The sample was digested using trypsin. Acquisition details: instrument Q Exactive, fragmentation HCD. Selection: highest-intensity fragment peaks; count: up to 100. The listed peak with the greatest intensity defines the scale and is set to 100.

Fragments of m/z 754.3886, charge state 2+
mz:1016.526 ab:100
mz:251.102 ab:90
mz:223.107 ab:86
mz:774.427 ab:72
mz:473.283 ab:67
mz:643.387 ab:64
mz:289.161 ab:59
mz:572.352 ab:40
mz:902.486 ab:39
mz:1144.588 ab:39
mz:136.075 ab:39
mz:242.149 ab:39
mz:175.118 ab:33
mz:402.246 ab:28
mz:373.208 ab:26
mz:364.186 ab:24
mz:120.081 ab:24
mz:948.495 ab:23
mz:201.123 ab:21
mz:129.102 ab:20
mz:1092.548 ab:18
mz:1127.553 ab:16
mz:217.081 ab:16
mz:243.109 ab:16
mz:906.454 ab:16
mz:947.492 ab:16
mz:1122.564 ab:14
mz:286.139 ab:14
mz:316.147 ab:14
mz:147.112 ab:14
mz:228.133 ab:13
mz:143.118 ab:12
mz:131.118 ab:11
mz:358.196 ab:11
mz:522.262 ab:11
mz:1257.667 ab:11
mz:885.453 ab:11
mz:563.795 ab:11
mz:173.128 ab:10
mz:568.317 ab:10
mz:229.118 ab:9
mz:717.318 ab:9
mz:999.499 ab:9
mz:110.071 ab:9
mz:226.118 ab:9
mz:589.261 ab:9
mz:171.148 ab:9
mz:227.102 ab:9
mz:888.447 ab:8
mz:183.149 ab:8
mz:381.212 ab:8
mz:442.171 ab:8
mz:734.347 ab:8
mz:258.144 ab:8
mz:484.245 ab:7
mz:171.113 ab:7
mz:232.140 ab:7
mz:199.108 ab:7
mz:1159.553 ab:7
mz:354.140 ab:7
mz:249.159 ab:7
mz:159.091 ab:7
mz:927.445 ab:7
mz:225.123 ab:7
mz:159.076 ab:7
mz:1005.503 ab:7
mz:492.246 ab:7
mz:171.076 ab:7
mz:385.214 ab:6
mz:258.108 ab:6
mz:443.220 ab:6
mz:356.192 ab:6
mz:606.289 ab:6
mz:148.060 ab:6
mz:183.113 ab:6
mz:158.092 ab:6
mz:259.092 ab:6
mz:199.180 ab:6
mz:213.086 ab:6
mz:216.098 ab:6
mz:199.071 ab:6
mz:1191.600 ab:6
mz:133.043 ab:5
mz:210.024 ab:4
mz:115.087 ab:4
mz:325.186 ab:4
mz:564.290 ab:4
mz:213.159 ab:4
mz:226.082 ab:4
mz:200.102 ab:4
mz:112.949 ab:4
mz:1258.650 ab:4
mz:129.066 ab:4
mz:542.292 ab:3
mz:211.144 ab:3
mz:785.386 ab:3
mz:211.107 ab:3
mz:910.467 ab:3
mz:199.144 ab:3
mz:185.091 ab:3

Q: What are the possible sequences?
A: SYLQNQMAVALGGR (prob. 99%)

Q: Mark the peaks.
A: 175.118 (y1 +R); 232.140 (y2 +G); 289.161 (y3 +G); 402.246 (y4 +L); 473.283 (y5 +A); 572.352 (y6 +V); 643.387 (y7 +A); 774.427 (y8 +M); 902.486 (y9 +Q); 1016.526 (y10 +N); 1144.588 (y11 +Q); 1257.667 (y12 +L); 251.102 (b2 +SY); 364.186 (b3 +L); 492.246 (b4 +Q); 606.289 (b5 +N); 734.347 (b6 +Q); 158.092 (y1-17); 885.453 (y9-17); 999.499 (y10-17); 1127.553 (y11-17); 564.290 (y11-17^2); 589.261 (b5-17); 717.318 (b6-17); 223.107 (a2); 143.118 (internal-AV-28); 171.113 (internal-AV); 228.133 (internal-LGG); 242.149 (internal-LQ); 243.109 (internal-QN); 356.192 (internal-LQN); 136.075 (Imm-Y)

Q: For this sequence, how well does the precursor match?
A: Referenced to the computed m/z of 754.3879, the error is +0.9 ppm.

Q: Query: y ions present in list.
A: y1, y2, y3, y4, y5, y6, y7, y8, y9, y10, y11 and y12.

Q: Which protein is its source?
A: ATP-dependent zinc metalloprotease FtsH (ftsH, K9VJ14, Phormidium nigroviride), residues 468 to 481; number of other genes with the same peptide: 1.